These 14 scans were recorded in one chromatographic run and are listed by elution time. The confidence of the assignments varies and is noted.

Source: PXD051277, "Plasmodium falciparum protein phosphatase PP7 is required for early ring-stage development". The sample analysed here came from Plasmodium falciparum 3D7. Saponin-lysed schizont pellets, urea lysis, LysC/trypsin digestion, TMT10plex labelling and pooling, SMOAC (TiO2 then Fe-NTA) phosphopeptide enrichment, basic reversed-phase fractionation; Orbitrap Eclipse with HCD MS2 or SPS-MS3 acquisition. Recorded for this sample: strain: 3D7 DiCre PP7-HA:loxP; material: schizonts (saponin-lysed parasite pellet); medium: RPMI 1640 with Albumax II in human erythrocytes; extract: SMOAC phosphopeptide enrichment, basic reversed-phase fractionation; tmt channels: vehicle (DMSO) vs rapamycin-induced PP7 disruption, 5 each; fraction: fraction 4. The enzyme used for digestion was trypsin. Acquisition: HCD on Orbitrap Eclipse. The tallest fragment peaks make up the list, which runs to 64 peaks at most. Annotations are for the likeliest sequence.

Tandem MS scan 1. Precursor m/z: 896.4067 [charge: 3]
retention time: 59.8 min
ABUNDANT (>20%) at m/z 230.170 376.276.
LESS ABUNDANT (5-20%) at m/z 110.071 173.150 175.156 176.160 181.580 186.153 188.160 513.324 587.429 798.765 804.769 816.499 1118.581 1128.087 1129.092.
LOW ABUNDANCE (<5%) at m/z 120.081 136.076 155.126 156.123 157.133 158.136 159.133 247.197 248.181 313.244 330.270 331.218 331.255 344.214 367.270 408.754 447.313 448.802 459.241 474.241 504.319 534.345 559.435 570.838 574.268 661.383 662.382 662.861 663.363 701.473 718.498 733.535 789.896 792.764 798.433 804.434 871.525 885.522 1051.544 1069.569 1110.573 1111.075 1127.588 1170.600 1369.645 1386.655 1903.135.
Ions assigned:
- Imm-Y, 136.076
- whole tag, 230.170
- y2++, 367.270
- y1+, 376.276
- b3++, 408.754
- y3++, 448.802
- y4-H2O++, 504.319
- y4++, 513.324
- a1+, 559.435
- y5++, 570.838
- b1+, 587.429
- y7-H3PO4++, 662.861
- y7-H3PO4++ isotope, 663.363
- b2+, 701.473
- y2+, 733.535
- b3+, 816.499
- b4-H3PO4+, 885.522
Ranked matches:
- (+229.16)-K(+229.16)NDS(+79.97)S(+79.97)DS(+79.97)DDEYK(+229.16)K(+229.16): 98%
Molecular formula: C93[13C]16H178N21[15N]4O46P3; Monoisotopic mass: 2686.1989 Da; Share of listed intensity explained: 48%; Organism: Plasmodium falciparum

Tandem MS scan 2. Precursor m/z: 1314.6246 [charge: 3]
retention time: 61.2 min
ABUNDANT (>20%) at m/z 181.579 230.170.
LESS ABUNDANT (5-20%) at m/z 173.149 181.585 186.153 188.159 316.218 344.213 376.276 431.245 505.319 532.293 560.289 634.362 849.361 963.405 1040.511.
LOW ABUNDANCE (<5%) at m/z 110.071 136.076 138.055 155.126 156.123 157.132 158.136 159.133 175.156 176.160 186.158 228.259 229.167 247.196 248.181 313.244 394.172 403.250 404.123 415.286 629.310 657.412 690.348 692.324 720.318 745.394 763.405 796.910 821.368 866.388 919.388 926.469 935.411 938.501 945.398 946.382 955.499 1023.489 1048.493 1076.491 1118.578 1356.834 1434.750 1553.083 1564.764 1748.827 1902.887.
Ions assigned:
- Imm-Y, 136.076
- whole tag, 230.170
- a1+, 316.218
- b1+, 344.213
- y1+, 376.276
- a2+, 403.250
- int C(+57.02)EN, 404.123
- b2+, 431.245
- y2+, 505.319
- a3+, 532.293
- b3+, 560.289
- y3+, 634.362
- int IK(+229.16)GE, 657.412
- a4+, 692.324
- b4+, 720.318
- y4-H2O+, 745.394
- y4+, 763.405
- a5+, 821.368
- b5+, 849.361
- y5+, 926.469
- a6+, 935.411
- b6-H2O+, 945.398
- b6-NH3+, 946.382
- b6+, 963.405
- y6-NH3+, 1023.489
- y6+, 1040.511
- a7+, 1048.493
- b7+, 1076.491
Ranked matches:
- (+229.16)-NSEC(+57.02)ENIK(+229.16)GEENS(+79.97)VGK(+229.16)ENDNYEEEK(+229.16) isolated at M+1: 95%
Molecular formula: C149[13C]16H263N38[15N]4O64PS; Monoisotopic mass: 3939.8493 Da; Share of listed intensity explained: 66%; Organism: Plasmodium falciparum

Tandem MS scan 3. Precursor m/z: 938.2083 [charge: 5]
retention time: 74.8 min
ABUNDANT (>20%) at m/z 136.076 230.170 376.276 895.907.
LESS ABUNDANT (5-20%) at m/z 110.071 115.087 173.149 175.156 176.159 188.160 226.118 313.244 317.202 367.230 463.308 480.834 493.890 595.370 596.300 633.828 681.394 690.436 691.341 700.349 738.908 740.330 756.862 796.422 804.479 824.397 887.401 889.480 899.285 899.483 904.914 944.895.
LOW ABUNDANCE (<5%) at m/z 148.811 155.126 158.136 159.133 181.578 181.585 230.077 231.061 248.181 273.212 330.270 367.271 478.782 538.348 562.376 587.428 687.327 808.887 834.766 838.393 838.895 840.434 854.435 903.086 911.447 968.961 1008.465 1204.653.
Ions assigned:
- Imm-H, 110.071
- Imm-Y, 136.076
- int PQ, 226.118
- int ND, 230.077
- whole tag, 230.170
- int DD, 231.061
- b1+, 367.230
- y2++, 367.271
- y1+, 376.276
- y4++, 480.834
- b8+++, 493.890
- y5++, 538.348
- y6++, 595.370
- b3+, 596.300
- b7-H3PO4++, 633.828
- y8++, 681.394
- b8-H3PO4++, 691.341
- y9++, 738.908
- b8++, 740.330
- b9-H3PO4++, 756.862
- y10++, 796.422
- b10-H3PO4++, 838.393
- b10-H3PO4++ isotope, 838.895
- b11-H3PO4++, 895.907
- y12++, 911.447
- b11++, 944.895
- y13++, 968.961
- b13-H3PO4++, 1008.465
Ranked matches:
- (+229.16)-HNDS(+79.97)K(+229.16)EDDMYDPQYENDDDDDDDGDNDLNK(+229.16)K(+229.16) isolated at M+1: 95%
Molecular formula: C178[13C]16H290N45[15N]4O81PS; Monoisotopic mass: 4684.9956 Da; Share of listed intensity explained: 66%; Organism: Plasmodium falciparum

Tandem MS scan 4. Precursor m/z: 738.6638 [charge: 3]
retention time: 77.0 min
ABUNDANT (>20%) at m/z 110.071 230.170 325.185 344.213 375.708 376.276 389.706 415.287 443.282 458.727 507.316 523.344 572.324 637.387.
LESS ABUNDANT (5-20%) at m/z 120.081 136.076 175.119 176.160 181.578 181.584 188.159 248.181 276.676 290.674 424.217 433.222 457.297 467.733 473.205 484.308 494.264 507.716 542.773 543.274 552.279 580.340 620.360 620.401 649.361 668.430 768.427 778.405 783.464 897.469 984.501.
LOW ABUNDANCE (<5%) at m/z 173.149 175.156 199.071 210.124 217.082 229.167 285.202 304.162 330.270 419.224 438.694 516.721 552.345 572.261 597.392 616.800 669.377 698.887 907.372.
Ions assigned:
- Imm-H, 110.071
- Imm-F, 120.081
- int SE-H2O, 199.071
- int SE, 217.082
- whole tag, 230.170
- b3++, 290.674
- b4-H3PO4++, 325.185
- b1+, 344.213
- y1+, 376.276
- b5-H3PO4++, 389.706
- a2+, 415.287
- b5++, 438.694
- b2+, 443.282
- b6-H3PO4++, 473.205
- b7-H3PO4++, 516.721
- y2+, 523.344
- a3+, 552.345
- b3+, 580.340
- y3-NH3+, 620.360
- y3+, 637.387
- b4-H3PO4+, 649.361
- y4+, 768.427
- b5-H3PO4+, 778.405
- y5+, 897.469
- y6+, 984.501
Ranked matches:
- (+229.16)-NVHS(+79.97)ES(+79.97)SVSEMNFK(+229.16) isolated at M+1: 50%
- (+229.16)-NVHS(+79.97)ESS(+79.97)VSEMNFK(+229.16) isolated at M+1: 50%
The peaks do not settle the modification site.
Organism: Plasmodium falciparum

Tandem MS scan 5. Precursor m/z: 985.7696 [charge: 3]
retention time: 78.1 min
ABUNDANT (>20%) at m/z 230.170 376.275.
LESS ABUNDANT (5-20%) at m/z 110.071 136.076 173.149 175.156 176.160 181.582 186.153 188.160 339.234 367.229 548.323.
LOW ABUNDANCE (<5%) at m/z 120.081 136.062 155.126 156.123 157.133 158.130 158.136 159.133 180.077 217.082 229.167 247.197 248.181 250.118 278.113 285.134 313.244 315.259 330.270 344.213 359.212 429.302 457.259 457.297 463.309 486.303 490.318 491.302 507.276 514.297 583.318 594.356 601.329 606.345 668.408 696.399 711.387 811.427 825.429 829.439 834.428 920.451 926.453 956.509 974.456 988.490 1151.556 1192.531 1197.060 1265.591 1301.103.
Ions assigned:
- Imm-H, 110.071
- Imm-F, 120.081
- Imm-Y, 136.076
- whole tag, 230.170
- a1+, 339.234
- b1+, 367.229
- y1+, 376.275
- a2+, 486.303
- y2+, 491.302
- b2+, 514.297
- y3+, 548.323
- b3-H2O+, 583.318
- b3+, 601.329
- b4-H2O+, 696.399
- y4+, 711.387
- b5-H2O+, 811.427
- y5+, 825.429
- b5+, 829.439
- y6+, 988.490
- y7+, 1151.556
- y8+, 1265.591
Ranked matches:
- (+229.16)-HFSIDS(+79.97)T(+79.97)NNQRNYYNYGDK(+229.16) isolated at M+1: 75%
- (+229.16)-HFS(+79.97)IDS(+79.97)TNNQRNYYNYGDK(+229.16) isolated at M+1: 15%
- (+229.16)-HFS(+79.97)IDST(+79.97)NNQRNYYNYGDK(+229.16) isolated at M+1: 5%
The peaks do not settle the modification site.
Organism: Plasmodium falciparum

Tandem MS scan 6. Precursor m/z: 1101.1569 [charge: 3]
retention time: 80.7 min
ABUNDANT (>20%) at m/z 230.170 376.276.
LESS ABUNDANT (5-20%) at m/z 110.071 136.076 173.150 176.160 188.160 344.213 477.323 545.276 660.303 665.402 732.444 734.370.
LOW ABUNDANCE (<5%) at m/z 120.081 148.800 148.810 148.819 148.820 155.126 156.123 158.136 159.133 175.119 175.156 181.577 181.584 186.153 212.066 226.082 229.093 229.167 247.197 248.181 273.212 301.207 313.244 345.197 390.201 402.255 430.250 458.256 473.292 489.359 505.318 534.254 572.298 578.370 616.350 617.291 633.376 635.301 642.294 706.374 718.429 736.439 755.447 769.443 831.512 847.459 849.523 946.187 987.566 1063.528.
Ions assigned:
- Imm-Y, 136.076
- whole tag, 230.170
- a1+, 273.212
- b1+, 301.207
- y1+, 376.276
- a2+, 402.255
- b2+, 430.250
- y2+, 477.323
- b3+, 545.276
- y3+, 578.370
- b4-H2O+, 642.294
- b4+, 660.303
- y4+, 665.402
- y5-H2O+, 718.429
- y5+, 736.439
- b7++, 769.443
- y6-H2O+, 831.512
- y6+, 849.523
Ranked matches:
- (+229.16)-AEDDYK(+229.16)K(+229.16)SS(+79.97)S(+79.97)C(+57.02)S(+79.97)S(+79.97)LASTTK(+229.16): 30%
- (+229.16)-AEDDYK(+229.16)K(+229.16)S(+79.97)SS(+79.97)C(+57.02)S(+79.97)S(+79.97)LASTTK(+229.16): 20%
- (+229.16)-AEDDYK(+229.16)K(+229.16)S(+79.97)S(+79.97)S(+79.97)C(+57.02)SS(+79.97)LASTTK(+229.16): 15%
- (+229.16)-AEDDYK(+229.16)K(+229.16)S(+79.97)S(+79.97)SC(+57.02)S(+79.97)S(+79.97)LASTTK(+229.16): 15%
- something else: 20%
The peaks do not settle the modification site.

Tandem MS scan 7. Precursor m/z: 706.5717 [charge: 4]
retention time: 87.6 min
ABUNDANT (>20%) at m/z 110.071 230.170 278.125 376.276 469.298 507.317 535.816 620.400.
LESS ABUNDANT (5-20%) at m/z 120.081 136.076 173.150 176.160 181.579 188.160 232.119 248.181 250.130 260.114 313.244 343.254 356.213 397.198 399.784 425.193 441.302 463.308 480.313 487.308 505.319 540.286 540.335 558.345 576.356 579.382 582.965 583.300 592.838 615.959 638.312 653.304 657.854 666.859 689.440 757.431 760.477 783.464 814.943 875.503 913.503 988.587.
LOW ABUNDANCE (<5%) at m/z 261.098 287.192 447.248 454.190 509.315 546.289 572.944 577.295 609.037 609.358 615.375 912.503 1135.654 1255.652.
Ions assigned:
- Imm-H, 110.071
- Imm-Y, 136.076
- whole tag, 230.170
- b1+, 287.192
- b2-H3PO4+, 356.213
- y1+, 376.276
- b2+, 454.190
- b3-H3PO4+, 469.298
- y2+, 507.317
- b4-H3PO4+, 540.335
- y3+, 620.400
- b4+, 638.312
- y4+, 783.464
- y5+, 912.503
Ranked matches:
- (+229.16)-GS(+79.97)IASS(+79.97)S(+79.97)HDK(+229.16)ENEYIMK(+229.16): 35%
- (+229.16)-GS(+79.97)IAS(+79.97)S(+79.97)SHDK(+229.16)ENEYIMK(+229.16): 35%
- (+229.16)-GS(+79.97)IAS(+79.97)SS(+79.97)HDK(+229.16)ENEYIMK(+229.16): 30%
The peaks do not settle the modification site.
Organism: Plasmodium falciparum

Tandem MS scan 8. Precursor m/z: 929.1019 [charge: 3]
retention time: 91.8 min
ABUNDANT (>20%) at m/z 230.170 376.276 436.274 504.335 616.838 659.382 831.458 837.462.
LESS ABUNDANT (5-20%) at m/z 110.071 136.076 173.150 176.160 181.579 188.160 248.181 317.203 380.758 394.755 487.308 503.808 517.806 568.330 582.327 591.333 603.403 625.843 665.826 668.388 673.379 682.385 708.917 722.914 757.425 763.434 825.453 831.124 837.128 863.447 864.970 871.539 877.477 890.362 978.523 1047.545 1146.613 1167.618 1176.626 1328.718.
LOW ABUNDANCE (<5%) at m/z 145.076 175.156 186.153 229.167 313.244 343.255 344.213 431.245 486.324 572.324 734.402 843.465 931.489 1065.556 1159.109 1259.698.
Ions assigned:
- Imm-Y, 136.076
- whole tag, 230.170
- b1+, 317.203
- y1+, 376.276
- b3++, 394.755
- b2+, 431.245
- b4-H3PO4++, 436.274
- y2-H2O+, 486.324
- y2-NH3+, 487.308
- y2+, 504.335
- b5-H3PO4++, 517.806
- b6-H3PO4++, 582.327
- y3+, 603.403
- b7-H3PO4++, 665.826
- y4+, 763.434
- b4-H3PO4+, 871.539
- y5+, 877.477
- y6+, 978.523
- y7-H3PO4+, 1047.545
- y8-H3PO4+, 1146.613
- y9-H3PO4+, 1259.698
Ranked matches:
- (+229.16)-SNK(+229.16)T(+79.97)YES(+79.97)LVS(+79.97)TNC(+57.02)VQK(+229.16): 90%
- (+229.16)-SNK(+229.16)T(+79.97)YES(+79.97)LVST(+79.97)NC(+57.02)VQK(+229.16): 5%
The peaks do not settle the modification site.
Molecular formula: C101[13C]12H191N25[15N]3O44P3S; Monoisotopic mass: 2784.2816 Da; Share of listed intensity explained: 48%; Organism: Plasmodium falciparum

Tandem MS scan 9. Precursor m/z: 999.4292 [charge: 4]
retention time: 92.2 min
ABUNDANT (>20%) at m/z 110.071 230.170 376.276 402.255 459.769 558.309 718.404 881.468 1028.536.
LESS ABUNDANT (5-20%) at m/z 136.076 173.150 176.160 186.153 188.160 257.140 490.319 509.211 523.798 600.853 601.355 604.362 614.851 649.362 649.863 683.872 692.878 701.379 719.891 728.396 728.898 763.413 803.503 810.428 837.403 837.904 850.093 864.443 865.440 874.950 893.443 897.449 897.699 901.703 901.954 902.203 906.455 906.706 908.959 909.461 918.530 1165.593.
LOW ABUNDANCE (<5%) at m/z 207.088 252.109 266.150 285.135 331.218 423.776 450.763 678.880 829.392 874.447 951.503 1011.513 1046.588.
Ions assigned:
- Imm-H, 110.071
- Imm-Y, 136.076
- whole tag, 230.170
- int NH, 252.109
- int HF-CO, 257.140
- int HF, 285.135
- b1+, 331.218
- y1+, 376.276
- b3++, 402.255
- b4-H2O++, 450.763
- b4++, 459.769
- y2+, 490.319
- b5++, 523.798
- b6-H3PO4++, 558.309
- y3+, 604.362
- b7-H3PO4++, 614.851
- y4-NH3+, 701.379
- y4+, 718.404
- b3+, 803.503
- y12-H2O++, 837.403
- y12-H2O++ isotope, 837.904
- y5-NH3+, 864.443
- y5+, 881.468
- b4+, 918.530
- y6-NH3+, 1011.513
- y6+, 1028.536
- b5+, 1046.588
- y7+, 1165.593
Ranked matches:
- (+229.16)-TK(+229.16)DDQS(+79.97)LS(+79.97)S(+79.97)AYES(+79.97)IHSSTNHFYNNNK(+229.16): 30%
- (+229.16)-TK(+229.16)DDQS(+79.97)LSS(+79.97)AY(+79.97)ES(+79.97)IHSSTNHFYNNNK(+229.16): 25%
- (+229.16)-TK(+229.16)DDQS(+79.97)LS(+79.97)S(+79.97)AY(+79.97)ESIHSSTNHFYNNNK(+229.16): 15%
- (+229.16)-TK(+229.16)DDQS(+79.97)LS(+79.97)SAY(+79.97)ES(+79.97)IHSSTNHFYNNNK(+229.16): 15%
The peaks do not settle the modification site.
Organism: Plasmodium falciparum

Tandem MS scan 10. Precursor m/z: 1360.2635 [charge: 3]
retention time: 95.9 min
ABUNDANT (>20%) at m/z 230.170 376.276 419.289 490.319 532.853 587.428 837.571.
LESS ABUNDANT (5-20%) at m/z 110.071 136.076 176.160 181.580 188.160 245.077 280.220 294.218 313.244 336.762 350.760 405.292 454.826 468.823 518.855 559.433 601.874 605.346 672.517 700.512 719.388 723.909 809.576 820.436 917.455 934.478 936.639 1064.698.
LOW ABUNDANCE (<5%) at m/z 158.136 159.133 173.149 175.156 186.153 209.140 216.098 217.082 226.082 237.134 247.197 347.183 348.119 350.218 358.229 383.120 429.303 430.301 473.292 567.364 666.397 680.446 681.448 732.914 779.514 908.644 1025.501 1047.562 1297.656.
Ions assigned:
- Imm-H, 110.071
- Imm-Y, 136.076
- int HV-CO, 209.140
- int NT, 216.098
- int SE, 217.082
- whole tag, 230.170
- int HV, 237.134
- int ED, 245.077
- b1++, 294.218
- int IHV, 350.218
- b2++, 350.760
- y1+, 376.276
- b3++, 419.289
- b4++, 468.823
- y2-NH3+, 473.292
- y2+, 490.319
- b5++, 532.853
- a1+, 559.433
- b6-H3PO4++, 567.364
- b1+, 587.428
- y3+, 605.346
- a2+, 672.517
- b2+, 700.512
- y4+, 719.388
- b9-H3PO4++, 732.914
- a3+, 809.576
- y5+, 820.436
- b3+, 837.571
- a4+, 908.644
- y6-NH3+, 917.455
- y6+, 934.478
- b4+, 936.639
- y7+, 1047.562
- b5+, 1064.698
- y9+, 1297.656
Ranked matches:
- (+229.16)-K(+229.16)IHVQS(+79.97)SEDENEDDEEY(+79.97)DSYINTNDNK(+229.16) isolated at M+1: 65%
- (+229.16)-K(+229.16)IHVQS(+79.97)SEDENEDDEEYDS(+79.97)YINTNDNK(+229.16) isolated at M+1: 15%
- (+229.16)-K(+229.16)IHVQSS(+79.97)EDENEDDEEY(+79.97)DSYINTNDNK(+229.16) isolated at M+1: 5%
- (+229.16)-K(+229.16)IHVQS(+79.97)S(+79.97)EDENEDDEEYDSYINTNDNK(+229.16) isolated at M+1: 5%
The peaks do not settle the modification site.
Organism: Plasmodium falciparum

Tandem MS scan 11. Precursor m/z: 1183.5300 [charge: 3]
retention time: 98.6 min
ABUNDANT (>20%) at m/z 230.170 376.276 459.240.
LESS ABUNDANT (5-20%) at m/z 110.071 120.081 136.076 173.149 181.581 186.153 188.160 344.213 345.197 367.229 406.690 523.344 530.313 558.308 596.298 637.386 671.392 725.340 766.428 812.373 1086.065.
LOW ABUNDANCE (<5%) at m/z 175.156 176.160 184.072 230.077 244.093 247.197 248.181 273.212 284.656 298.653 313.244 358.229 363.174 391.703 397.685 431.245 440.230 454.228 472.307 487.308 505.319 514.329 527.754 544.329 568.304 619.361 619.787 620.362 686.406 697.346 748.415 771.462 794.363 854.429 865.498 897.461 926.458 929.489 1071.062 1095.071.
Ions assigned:
- Imm-H, 110.071
- Imm-F, 120.081
- int ND, 230.077
- whole tag, 230.170
- int EN, 244.093
- b3++, 298.653
- b1+, 344.213
- b4++, 363.174
- y1+, 376.276
- b5-H2O++, 397.685
- b5++, 406.690
- a2+, 431.245
- b6-H2O++, 454.228
- b2+, 459.240
- y2+, 523.344
- b7++, 527.754
- a3+, 568.304
- b3+, 596.298
- y3-NH3+, 620.362
- y3+, 637.386
- a4+, 697.346
- b4+, 725.340
- y4-H2O+, 748.415
- y4+, 766.428
- b5-H2O+, 794.363
- b5+, 812.373
- y5+, 865.498
Ranked matches:
- (+229.16)-NDHESLENSGLFNDENAS(+79.97)DGNNVENFK(+229.16) isolated at M+1: 65%
- (+229.16)-NDHESLENS(+79.97)GLFNDENASDGNNVENFK(+229.16) isolated at M+1: 25%
- something else: 10%
The peaks do not settle the modification site.
Organism: Plasmodium falciparum

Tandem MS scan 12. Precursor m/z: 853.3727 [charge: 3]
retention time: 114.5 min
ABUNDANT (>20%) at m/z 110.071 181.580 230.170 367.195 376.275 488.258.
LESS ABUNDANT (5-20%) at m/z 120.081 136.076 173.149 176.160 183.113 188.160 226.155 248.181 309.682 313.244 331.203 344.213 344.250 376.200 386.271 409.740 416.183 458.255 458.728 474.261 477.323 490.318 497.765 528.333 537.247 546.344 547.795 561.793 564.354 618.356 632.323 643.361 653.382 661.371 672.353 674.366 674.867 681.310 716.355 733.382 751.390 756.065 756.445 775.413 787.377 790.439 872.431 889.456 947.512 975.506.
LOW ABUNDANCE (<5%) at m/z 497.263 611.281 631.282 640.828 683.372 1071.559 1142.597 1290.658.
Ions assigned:
- Imm-F, 120.081
- Imm-Y, 136.076
- whole tag, 230.170
- b3-H3PO4++, 309.682
- b4-H3PO4++, 367.195
- y1+, 376.275
- b1+, 386.271
- b4++, 416.183
- y2+, 477.323
- b6-H3PO4++, 488.258
- b6++, 537.247
- y3-H3PO4+, 546.344
- b7-H3PO4++, 561.793
- b3-H3PO4+, 618.356
- y4-H3PO4+, 661.371
- b4-H3PO4+, 733.382
- y5-H3PO4+, 775.413
- y6-H3PO4+, 889.456
- b6-H3PO4+, 975.506
Ranked matches:
- (+229.16)-RYS(+79.97)DIEFAS(+79.97)LNNDS(+79.97)TK(+229.16): 98%
Molecular formula: C95[13C]8H165N24[15N]2O43P3; Monoisotopic mass: 2557.0946 Da; Share of listed intensity explained: 54%; Organism: Plasmodium falciparum

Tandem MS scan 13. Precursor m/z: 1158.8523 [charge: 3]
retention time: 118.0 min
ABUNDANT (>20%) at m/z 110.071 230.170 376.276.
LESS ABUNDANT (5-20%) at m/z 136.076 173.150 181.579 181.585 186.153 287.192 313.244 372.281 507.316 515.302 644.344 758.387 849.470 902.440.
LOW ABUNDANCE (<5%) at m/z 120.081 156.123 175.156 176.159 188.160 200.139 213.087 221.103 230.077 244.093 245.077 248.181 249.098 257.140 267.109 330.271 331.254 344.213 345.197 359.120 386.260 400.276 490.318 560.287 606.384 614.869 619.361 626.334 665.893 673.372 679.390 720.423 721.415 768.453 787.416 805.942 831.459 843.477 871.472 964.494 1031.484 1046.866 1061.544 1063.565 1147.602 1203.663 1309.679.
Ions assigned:
- Imm-Y, 136.076
- whole tag, 230.170
- b1+, 287.192
- int DEN, 359.120
- a2+, 372.281
- y1+, 376.276
- b2+, 400.276
- y2+, 507.316
- b3+, 515.302
- y3+, 606.384
- b7++, 614.869
- b4-H2O+, 626.334
- b4+, 644.344
- b8++, 679.390
- y4+, 720.423
- b5+, 758.387
- y5-H2O+, 831.459
- a6+, 843.477
- y5+, 849.470
- b6+, 871.472
- y6+, 964.494
- y7+, 1063.565
Ranked matches:
- (+229.16)-GIDENIK(+229.16)ETS(+79.97)TC(+57.02)T(+79.97)YT(+79.97)VDENVMK(+229.16): 10%
- (+229.16)-GIDENIK(+229.16)ET(+79.97)S(+79.97)TC(+57.02)TYT(+79.97)VDENVMK(+229.16): 10%
- (+229.16)-GIDENIK(+229.16)ETS(+79.97)T(+79.97)C(+57.02)TYT(+79.97)VDENVMK(+229.16): 10%
- (+229.16)-GIDENIK(+229.16)ET(+79.97)STC(+57.02)T(+79.97)YT(+79.97)VDENVMK(+229.16): 5%
- something else: 65%
The peaks do not settle the modification site.

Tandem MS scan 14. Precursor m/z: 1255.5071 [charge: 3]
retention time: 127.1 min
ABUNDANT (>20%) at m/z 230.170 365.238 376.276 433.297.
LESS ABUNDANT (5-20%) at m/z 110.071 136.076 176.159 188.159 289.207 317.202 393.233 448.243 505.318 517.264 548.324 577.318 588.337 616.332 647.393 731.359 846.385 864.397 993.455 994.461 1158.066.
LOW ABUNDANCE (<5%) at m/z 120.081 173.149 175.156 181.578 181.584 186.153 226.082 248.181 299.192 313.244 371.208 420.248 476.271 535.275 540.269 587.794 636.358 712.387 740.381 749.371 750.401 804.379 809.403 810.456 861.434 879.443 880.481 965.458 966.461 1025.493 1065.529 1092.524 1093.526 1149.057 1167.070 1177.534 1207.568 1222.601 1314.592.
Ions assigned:
- Imm-H, 110.071
- Imm-F, 120.081
- Imm-Y, 136.076
- whole tag, 230.170
- a1+, 365.238
- y1+, 376.276
- b1+, 393.233
- b2-CH4SO+, 476.271
- y2+, 505.318
- b2+, 540.269
- b3-CH4SO+, 577.318
- y3+, 636.358
- b4-CH4SO+, 740.381
- y4+, 750.401
- b4+, 804.379
- y5-H2O+, 861.434
- y5+, 879.443
- y8-H3PO4+, 1177.534
- y9-H3PO4+, 1314.592
Ranked matches:
- (+229.16)-YM(+15.99)TYS(+79.97)FS(+79.97)LENLQNQNNHS(+79.97)NDENMEK(+229.16): 60%
- (+229.16)-YM(+15.99)TY(+79.97)S(+79.97)FSLENLQNQNNHS(+79.97)NDENMEK(+229.16): 5%
- (+229.16)-YM(+15.99)TY(+79.97)SFS(+79.97)LENLQNQNNHS(+79.97)NDENMEK(+229.16): 5%
- (+229.16)-YM(+15.99)T(+79.97)Y(+79.97)SFSLENLQNQNNHS(+79.97)NDENMEK(+229.16): 5%
- something else: 25%
The peaks do not settle the modification site.